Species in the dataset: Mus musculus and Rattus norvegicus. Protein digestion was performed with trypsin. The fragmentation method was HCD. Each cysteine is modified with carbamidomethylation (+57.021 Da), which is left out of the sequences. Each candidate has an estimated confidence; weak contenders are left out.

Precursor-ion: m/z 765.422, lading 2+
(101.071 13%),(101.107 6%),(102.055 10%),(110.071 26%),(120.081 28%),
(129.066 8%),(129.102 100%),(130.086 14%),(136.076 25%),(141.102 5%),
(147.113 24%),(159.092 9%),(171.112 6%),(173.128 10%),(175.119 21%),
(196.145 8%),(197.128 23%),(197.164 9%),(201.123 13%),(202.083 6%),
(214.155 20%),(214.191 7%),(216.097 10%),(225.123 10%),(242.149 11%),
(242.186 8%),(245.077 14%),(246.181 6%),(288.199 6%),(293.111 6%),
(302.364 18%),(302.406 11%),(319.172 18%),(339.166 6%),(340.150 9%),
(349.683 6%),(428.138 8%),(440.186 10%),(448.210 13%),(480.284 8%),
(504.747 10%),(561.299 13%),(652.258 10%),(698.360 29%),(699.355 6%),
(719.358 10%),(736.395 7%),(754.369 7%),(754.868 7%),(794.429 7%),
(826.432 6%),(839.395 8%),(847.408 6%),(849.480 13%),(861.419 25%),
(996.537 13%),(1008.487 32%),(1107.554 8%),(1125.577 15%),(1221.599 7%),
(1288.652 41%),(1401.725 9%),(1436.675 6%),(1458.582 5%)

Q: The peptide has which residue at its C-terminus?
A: The residue is lysine (K).

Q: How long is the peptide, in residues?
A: Length: 12 residues.

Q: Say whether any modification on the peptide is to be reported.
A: None.

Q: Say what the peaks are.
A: 147.11 y1, 246.18 y2, 480.28 y4, 736.40 y6, 849.48 y7, 996.54 y8, 1125.58 y9, 1288.65 y10, 1401.73 y11, 242.19 b2, 794.43 b6, 129.10 y1-H2O, 130.09 y1-NH3, 719.36 y6-NH3, 1107.55 y9-H2O, 101.11 a1, 214.19 a2, 440.19 int(YEF), 101.07 immonium Q, 102.06 immonium E, 120.08 immonium F, 136.08 immonium Y

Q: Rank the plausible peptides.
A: KIYEFIQQSFVK (firm, 99%)